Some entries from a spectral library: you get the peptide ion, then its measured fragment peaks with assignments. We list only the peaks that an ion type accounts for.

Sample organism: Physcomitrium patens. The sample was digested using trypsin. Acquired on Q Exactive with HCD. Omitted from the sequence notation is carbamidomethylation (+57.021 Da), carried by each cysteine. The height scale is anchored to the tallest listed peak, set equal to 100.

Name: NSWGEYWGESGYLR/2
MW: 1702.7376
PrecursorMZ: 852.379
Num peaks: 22
136.076 16 imm(Y)
159.091 100 imm(W)
174.087 14 a(2)
175.119 19 y(1)
202.082 14 b(2)
244.108 8 internal WG
288.199 5 y(2)
370.149 15 b(3)-H2O
371.131 7 b(3)-NH3
373.150 20 internal WGE
388.161 18 b(3)
427.172 10 b(4)-H2O
508.285 5 y(4)
536.216 7 internal WGEY
595.320 25 y(5)
724.364 10 y(6)
781.386 74 y(7)
967.470 67 y(8)
1130.528 47 y(9)
1259.558 16 y(10)
1316.583 59 y(11)
1502.663 13 y(12)
Confidence in the match: 99%

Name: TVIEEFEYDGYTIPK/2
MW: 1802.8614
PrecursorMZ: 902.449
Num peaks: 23
102.056 6 imm(E)
120.081 16 imm(F)
129.102 25 y(1)-H2O
136.075 17 imm(Y)
147.113 16 y(1)
173.128 91 a(2)
201.123 100 b(2)
215.138 20 internal TI
226.154 10 y(2)-H2O
243.134 35 internal IE
244.165 90 y(2)
277.119 9 internal EF
314.207 22 b(3)
406.159 8 internal EEF
443.247 8 b(4)
678.378 23 y(6)
793.403 8 y(7)
956.466 21 y(8)
1085.507 23 y(9)
1232.567 22 y(10)
1343.618 8 y(11)-H2O
1361.611 21 y(11)
1490.658 23 y(12)
Confidence in the match: 90%

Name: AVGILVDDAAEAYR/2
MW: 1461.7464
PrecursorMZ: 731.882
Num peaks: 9
143.118 100 a(2)
171.112 53 b(2)
175.120 39 y(1)
228.134 64 b(3)
284.195 32 internal GIL
795.365 51 y(7)
910.385 46 y(8)
1009.447 68 y(9)
1122.535 89 y(10)
Confidence in the match: 99%

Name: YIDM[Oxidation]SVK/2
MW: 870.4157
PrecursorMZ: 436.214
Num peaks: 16
129.102 6 y(1)-H2O
130.086 6 y(1)-NH3
136.076 100 imm(Y)
147.113 6 y(1)
246.180 2 y(2)
249.160 40 a(2)
263.069 2 internal DM[Oxidation]
277.154 4 b(2)
332.091 3 internal DM[Oxidation]S-H2O
333.212 5 y(3)
350.099 2 internal DM[Oxidation]S
416.249 4 y(4)-CH4SO
480.243 7 y(4)
531.278 23 y(5)-CH4SO
595.276 29 y(5)
708.361 10 y(6)
Confidence in the match: 99%

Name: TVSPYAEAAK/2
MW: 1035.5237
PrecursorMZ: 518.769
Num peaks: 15
102.056 4 imm(E)
129.102 27 y(1)-H2O
130.087 10 y(1)-NH3
136.076 14 imm(Y)
147.113 24 y(1)
173.128 100 a(2)
201.124 36 b(2)
288.155 28 b(3)
289.186 7 y(3)
375.195 23 y(7)++
418.713 9 y(8)++
489.267 7 y(5)
652.330 9 y(6)
749.382 15 y(7)
836.413 31 y(8)
Confidence in the match: 99%